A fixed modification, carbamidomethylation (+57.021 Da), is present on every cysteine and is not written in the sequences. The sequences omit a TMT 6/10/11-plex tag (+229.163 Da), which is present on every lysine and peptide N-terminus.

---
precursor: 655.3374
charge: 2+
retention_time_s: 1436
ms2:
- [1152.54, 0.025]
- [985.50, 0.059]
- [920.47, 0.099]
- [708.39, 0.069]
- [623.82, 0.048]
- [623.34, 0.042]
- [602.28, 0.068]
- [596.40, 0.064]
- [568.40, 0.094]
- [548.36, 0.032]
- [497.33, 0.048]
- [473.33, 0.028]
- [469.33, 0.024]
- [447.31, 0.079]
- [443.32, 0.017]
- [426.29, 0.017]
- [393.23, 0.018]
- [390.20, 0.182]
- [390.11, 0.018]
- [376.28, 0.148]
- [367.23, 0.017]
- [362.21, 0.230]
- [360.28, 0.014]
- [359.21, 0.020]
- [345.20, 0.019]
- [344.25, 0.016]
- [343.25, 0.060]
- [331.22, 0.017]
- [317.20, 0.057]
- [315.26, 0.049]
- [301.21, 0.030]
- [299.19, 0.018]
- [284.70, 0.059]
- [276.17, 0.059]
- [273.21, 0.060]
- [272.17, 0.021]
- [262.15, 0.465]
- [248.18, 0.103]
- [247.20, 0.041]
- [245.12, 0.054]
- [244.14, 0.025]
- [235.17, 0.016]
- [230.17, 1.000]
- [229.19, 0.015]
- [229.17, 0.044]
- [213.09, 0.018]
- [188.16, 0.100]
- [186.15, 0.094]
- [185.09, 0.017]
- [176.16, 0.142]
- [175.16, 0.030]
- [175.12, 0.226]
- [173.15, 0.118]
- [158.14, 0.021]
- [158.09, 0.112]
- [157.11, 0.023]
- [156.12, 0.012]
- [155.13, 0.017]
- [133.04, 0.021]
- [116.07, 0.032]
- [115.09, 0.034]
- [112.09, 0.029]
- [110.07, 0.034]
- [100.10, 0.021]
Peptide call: CPDCTAK, 95%
Error: +2.3 ppm
Bonds covered: 5 of 6
Order not shown by the fragments: P2-D3
Peak annotations: 376.28 [y1], 447.31 [y2], 548.36 [y3], 708.39 [y4], 920.47 [y6], 390.20 [b1], 602.28 [b3], 362.21 [a1], 133.04 [imm C(cam)], 230.17 [tag ion]

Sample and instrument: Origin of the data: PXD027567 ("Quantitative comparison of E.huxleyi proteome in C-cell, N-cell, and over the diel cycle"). Sample source (organism): Emiliania huxleyi. Enzymatic digestion was performed using trypsin. Instrument = Q Exactive HF; fragmentation = HCD.